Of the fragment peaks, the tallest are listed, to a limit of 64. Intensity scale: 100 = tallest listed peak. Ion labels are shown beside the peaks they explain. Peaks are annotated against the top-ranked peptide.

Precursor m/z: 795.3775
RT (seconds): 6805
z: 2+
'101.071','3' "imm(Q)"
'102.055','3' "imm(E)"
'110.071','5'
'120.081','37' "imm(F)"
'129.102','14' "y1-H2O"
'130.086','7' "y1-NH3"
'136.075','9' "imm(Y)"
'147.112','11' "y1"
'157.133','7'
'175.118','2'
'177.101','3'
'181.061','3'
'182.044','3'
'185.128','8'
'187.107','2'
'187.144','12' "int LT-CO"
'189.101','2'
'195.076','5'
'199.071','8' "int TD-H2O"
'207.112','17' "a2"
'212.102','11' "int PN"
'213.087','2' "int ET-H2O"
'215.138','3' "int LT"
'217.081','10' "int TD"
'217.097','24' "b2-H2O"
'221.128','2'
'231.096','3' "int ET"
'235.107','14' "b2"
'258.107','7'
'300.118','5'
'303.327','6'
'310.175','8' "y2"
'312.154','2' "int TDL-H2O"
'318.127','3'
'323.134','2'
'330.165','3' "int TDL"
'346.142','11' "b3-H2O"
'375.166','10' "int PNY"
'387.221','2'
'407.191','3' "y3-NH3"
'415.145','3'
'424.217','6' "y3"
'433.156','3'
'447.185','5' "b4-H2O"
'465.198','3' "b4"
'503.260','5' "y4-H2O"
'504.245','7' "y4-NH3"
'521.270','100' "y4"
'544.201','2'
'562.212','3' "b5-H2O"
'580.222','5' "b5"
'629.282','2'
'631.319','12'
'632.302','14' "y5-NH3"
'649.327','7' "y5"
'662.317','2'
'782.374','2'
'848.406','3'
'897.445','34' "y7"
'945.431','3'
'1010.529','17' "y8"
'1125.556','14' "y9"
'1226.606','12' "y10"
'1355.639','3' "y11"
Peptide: YAETDLTFQPNYK
Confidence: 0.99
PTMs: none; Molecular formula: C73H104N16O24; Theoretical neutral mass: 1588.7409 Da; Neutral mass: 1588.740 Da; Residues whose order the peaks leave open: Y1-A2, T7-F8

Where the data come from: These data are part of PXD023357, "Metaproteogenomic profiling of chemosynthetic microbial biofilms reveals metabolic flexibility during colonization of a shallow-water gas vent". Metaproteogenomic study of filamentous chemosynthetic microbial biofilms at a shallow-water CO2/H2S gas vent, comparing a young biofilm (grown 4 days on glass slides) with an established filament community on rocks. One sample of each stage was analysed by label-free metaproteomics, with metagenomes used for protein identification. Sample conditions: organism: microbial mat metagenome (Epsilon- and Gammaproteobacteria); material: filamentous microbial biofilm; setting: shallow-water marine gas vent, about 3 m depth; extract: total protein, Laemmli buffer and urea, in-gel trypsin digest; method: label-free nanoLC-MS/MS, C18, Q Exactive HF, data-dependent acquisition. Enzyme: trypsin.